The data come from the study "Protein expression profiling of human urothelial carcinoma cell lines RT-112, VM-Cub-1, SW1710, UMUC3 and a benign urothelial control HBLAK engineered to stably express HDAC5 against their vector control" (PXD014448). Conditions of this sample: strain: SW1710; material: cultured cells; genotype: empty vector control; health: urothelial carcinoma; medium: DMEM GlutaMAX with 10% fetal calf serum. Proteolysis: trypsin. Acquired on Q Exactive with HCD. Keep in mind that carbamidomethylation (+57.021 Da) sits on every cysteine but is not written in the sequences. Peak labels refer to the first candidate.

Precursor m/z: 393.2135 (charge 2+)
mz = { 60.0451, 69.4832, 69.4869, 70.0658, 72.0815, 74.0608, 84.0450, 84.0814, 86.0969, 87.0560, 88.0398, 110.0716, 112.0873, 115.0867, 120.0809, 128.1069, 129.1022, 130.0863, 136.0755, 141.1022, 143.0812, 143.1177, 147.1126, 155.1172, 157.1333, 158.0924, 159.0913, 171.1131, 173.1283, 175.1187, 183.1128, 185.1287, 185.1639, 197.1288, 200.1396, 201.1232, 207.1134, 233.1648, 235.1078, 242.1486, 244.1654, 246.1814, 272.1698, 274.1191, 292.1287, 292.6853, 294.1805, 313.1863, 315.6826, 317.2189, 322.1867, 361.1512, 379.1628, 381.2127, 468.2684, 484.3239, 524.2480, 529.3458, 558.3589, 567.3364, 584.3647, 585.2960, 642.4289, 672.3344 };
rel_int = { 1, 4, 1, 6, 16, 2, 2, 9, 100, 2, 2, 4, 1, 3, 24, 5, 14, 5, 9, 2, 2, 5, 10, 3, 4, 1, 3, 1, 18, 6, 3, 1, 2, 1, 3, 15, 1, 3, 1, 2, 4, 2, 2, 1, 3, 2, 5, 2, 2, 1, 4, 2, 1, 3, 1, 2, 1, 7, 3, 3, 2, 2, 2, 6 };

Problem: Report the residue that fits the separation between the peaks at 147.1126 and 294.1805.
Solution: The step is 147.0679; phenylalanine (F) has residue mass 147.0684 and matches it.

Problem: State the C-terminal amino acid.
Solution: Lysine [K].

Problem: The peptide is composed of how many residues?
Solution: A total of 7 residues.

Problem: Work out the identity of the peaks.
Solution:
60.0451 → imm. S
84.0814 → imm. K-NH3
86.0969 → imm. L/I
120.0809 → imm. F
129.1022 → y1-H2O
130.0863 → y1-NH3
147.1126 → y1
173.1283 → a2
183.1128 → b2-H2O
201.1232 → b2
207.1134 → int(FS-CO)
235.1078 → int(FS)
274.1191 → int(SGF-H2O)
292.1287 → int(SGF)
294.1805 → y2
379.1628 → int(SGFS)
381.2127 → y3
672.3344 → y6

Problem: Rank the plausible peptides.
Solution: LSGFSFK, near certain, 99%

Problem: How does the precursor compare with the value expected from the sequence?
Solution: m/z (calc) = 393.2132; error = +0.6 ppm.

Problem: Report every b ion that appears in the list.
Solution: b2.

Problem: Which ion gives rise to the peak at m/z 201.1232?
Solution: The peak at m/z 201.1232 is b2: the first 2 residues (LS), charge 1+.

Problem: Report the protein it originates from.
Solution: Myristoylated alanine-rich C-kinase substrate (MARCKS, P29966), residues 166 to 172.